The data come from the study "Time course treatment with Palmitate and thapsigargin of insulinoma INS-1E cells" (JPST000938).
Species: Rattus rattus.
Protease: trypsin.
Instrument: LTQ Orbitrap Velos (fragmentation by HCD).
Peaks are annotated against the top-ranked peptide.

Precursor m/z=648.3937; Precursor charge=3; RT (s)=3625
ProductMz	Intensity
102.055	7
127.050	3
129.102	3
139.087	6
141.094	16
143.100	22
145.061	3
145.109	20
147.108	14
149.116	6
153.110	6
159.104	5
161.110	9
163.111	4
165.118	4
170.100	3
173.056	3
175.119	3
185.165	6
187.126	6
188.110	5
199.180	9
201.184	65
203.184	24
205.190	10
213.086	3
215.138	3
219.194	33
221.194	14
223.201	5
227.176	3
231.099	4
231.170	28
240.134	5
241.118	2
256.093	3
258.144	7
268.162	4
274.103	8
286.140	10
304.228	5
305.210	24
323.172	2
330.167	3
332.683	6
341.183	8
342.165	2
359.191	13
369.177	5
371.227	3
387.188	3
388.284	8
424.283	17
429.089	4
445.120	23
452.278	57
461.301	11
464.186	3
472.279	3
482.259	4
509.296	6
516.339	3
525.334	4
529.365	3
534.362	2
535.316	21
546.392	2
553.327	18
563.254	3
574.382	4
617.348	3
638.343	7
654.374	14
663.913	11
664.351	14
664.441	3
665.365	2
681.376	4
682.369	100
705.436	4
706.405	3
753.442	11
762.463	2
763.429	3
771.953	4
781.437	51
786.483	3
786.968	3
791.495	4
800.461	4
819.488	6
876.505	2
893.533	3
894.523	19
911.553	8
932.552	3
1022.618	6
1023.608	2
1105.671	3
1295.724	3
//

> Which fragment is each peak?
231.170: y2, 617.348: y6, 452.278: b1, 553.327: b2, 682.369: b3, 781.437: b4, 894.523: b5, 663.913: b6++, 771.953: b8++, 800.461: b9++, 535.316: b2-H2O, 763.429: b4-H2O, 876.505: b5-H2O, 705.436: b7-H2O++, 424.283: a1, 654.374: a3, 753.442: a4, 256.093: internal TN[Deamidated]G-H2O, 274.103: internal TN[Deamidated]G, 286.140: internal N[Deamidated]GL, 330.167: internal TEV, 387.188: internal TN[Deamidated]GL, 706.405: internal K[iTRAQ8plex]TN[Deamidated]G, 762.463: internal LK[iTRAQ8plex]TN[Deamidated], 102.055: immonium E, 305.210: whole tag

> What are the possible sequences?
* [iTRAQ8plex]-FTEVLK[iTRAQ8plex]TN[Deamidated]GLLV (confidence 0.95)

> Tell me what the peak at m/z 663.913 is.
The signal at m/z 663.913 is annotated b6++: the first 6 residues (FTEVLK), charge 2+.